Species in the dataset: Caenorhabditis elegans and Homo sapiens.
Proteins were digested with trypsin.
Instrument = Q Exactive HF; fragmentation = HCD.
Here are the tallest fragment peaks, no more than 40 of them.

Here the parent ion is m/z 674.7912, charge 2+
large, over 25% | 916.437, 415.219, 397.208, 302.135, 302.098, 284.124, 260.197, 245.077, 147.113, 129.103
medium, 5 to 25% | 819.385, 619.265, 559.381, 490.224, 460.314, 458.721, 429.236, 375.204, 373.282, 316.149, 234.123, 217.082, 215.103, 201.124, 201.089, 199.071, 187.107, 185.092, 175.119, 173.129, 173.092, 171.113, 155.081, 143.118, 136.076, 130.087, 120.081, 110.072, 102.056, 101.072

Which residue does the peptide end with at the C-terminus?
Lysine (K).

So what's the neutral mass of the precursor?
Applying (m/z − 1.00728) × 2 yields 1347.568 Da.

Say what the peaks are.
{"imm E": 102.056, "y1-H2O": 129.103, "y1-NH3": 130.087, "y1": 147.113, "a2": 217.082, "b2": 245.077, "b3": 302.098, "y8^2": 458.721, "y4": 490.224, "y5": 619.265, "y7": 819.385, "y8": 916.437}

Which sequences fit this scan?
DEGMPSLEDNNK
Confidence: high, 99%

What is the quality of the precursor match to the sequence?
A theoretical m/z of 674.7879 puts the error at +4.9 ppm.

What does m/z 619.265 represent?
That's y5 at m/z 619.265, in other words the last 5 residues (EDNNK), charge 1+.

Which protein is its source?
DnaJ homolog dnj-20 (dnj-20, Q8MPX3, Caenorhabditis elegans), residues 302 to 313.

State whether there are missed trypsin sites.
No missed cleavages.